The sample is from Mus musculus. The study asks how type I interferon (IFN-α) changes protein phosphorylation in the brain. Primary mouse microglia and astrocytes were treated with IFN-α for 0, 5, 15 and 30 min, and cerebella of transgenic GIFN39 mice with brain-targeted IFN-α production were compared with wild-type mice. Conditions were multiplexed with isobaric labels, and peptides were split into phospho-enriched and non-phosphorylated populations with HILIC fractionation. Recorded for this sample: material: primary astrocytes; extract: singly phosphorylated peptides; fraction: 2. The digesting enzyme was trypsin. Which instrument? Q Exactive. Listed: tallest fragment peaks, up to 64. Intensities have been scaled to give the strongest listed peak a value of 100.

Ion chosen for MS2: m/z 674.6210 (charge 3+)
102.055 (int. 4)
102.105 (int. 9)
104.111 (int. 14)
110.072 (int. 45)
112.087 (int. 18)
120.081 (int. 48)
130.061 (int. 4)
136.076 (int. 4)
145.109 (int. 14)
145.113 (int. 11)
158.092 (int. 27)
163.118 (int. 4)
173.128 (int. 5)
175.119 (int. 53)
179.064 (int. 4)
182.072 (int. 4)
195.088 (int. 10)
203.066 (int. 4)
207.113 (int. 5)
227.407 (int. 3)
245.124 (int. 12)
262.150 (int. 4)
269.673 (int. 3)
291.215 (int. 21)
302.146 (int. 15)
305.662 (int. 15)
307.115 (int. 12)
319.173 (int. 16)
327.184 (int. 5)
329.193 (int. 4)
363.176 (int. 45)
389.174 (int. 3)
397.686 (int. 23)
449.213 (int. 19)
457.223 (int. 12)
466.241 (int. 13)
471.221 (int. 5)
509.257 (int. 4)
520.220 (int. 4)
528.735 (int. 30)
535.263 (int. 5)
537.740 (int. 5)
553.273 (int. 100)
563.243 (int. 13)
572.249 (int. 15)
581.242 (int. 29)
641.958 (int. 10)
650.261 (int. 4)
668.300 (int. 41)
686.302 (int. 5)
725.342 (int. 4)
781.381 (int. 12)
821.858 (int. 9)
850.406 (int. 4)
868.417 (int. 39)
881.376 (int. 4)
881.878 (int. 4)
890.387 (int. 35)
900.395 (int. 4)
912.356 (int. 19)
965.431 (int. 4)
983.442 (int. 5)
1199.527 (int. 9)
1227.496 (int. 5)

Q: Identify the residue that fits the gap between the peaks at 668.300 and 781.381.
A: Peak-to-peak difference 113.081; matches leucine or isoleucine (L/I), residue mass 113.084.

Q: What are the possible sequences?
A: [+144.1021]-HGRDDS[+79.9663]FDSLDSFGSR [confident, 99%]

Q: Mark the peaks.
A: 110.07: imm H, 112.09: imm R-17, 120.08: imm F, 145.11: tag ion, 158.09: y1-17, 175.12: y1, 203.07: internal DS, 245.12: y2-17, 262.15: y2, 302.15: y3-17, 305.66: b4(2+), 319.17: y3, 363.18: b5(2+), 397.69: b6-98(2+), 449.21: y4-17, 466.24: y4, 471.22: b7-98(2+), 528.74: b8-98(2+), 535.26: y5-18, 553.27: y5, 572.25: b9-98(2+), 641.96: parent-98(3+), 668.30: y6, 686.30: b11-98(2+), 725.34: b5, 781.38: y7, 821.86: y15-98(2+), 850.41: y8-18, 868.42: y8, 965.43: y9-18, 983.44: y9, 1199.53: y11-98

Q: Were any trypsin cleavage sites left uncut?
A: Cleavage did not occur after R3; the total is 1.